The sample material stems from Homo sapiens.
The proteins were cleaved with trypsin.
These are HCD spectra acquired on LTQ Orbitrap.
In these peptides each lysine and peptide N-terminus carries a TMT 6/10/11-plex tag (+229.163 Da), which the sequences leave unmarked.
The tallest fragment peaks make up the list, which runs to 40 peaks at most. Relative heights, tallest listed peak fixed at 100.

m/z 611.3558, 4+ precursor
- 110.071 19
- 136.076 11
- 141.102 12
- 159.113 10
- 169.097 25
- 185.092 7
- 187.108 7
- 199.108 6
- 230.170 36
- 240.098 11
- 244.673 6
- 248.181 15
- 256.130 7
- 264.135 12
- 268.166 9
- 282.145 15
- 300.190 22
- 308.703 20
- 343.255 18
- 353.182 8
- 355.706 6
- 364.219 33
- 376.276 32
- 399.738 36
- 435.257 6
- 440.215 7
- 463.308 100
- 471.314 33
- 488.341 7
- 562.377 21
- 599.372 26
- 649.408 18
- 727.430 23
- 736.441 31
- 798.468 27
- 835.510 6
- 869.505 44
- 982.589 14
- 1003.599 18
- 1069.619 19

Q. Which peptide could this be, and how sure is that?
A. LQQQAALSPTTAPAVSSVSK
Certainty: 99%
Lower-ranked matches: n/a

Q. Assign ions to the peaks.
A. y2+ at 463.31; b6+ at 869.51; intact tag at 230.17; b2+ at 471.31; y1+ at 376.28; y5+ at 736.44; b5+ at 798.47; b3+ at 599.37; internal AP at 169.10; b4+ at 727.43; y3+ at 562.38; b8+ at 1069.62; y8+ at 1003.60; y4+ at 649.41; b1+ at 343.26; b7+ at 982.59; internal AP-CO at 141.10; internal VS-CO at 159.11; internal PAV at 268.17; internal SP at 185.09; internal VS at 187.11; y6+ at 835.51; internal PT at 199.11

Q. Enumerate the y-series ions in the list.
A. y1, y2, y3, y4, y5, y6 and y8.

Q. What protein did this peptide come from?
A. Transcriptional repressor p66-beta (GATAD2B, Q8WXI9), residues 479 to 498.